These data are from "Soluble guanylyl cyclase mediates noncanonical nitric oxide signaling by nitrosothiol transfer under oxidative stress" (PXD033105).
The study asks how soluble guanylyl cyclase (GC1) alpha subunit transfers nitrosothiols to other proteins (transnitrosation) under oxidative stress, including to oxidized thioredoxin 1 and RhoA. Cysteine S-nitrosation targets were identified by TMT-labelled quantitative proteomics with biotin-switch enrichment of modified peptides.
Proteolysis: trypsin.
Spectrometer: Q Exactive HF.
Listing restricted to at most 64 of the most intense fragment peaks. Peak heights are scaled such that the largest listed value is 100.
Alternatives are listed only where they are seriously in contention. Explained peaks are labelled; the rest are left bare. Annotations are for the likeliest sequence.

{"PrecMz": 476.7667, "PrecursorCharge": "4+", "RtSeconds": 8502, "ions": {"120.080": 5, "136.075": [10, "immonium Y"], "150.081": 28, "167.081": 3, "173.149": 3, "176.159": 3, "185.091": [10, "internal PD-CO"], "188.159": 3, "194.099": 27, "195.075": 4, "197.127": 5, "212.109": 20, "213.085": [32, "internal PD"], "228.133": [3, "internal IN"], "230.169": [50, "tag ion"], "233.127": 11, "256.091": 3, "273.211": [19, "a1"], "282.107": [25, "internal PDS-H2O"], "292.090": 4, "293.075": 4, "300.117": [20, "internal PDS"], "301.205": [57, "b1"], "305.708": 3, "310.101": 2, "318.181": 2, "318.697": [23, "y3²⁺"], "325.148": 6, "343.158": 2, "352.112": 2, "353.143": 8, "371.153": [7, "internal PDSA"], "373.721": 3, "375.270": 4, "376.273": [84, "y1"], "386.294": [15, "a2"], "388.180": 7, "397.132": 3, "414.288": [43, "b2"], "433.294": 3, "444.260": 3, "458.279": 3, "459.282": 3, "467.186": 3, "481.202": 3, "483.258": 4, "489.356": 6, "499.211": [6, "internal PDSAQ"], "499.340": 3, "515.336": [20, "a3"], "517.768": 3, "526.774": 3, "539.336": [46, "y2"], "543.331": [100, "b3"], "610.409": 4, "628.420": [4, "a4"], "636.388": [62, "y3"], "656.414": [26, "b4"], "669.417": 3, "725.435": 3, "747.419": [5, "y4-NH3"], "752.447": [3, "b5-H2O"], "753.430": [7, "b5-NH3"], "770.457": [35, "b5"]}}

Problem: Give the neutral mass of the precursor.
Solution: Applying (m/z − 1.00728) × 4 yields 1903.038 Da.

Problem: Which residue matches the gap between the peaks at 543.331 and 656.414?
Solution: It works out to 113.083, which fits leucine or isoleucine (L/I) (residue mass 113.084).

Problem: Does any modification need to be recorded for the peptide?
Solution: Yes. What should be reported: a TMT 6/10/11-plex tag on the N-terminus and a TMT 6/10/11-plex tag on K13.

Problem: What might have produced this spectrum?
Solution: [TMT6plex]-AIEINPDSAQPYK[TMT6plex] [very strong, 99%]

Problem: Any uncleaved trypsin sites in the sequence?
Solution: No missed cleavages.

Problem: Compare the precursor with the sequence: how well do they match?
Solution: The theoretical m/z is 476.7687, which gives an error of -4.2 ppm.

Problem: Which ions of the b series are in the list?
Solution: b1, b2, b3, b4 and b5.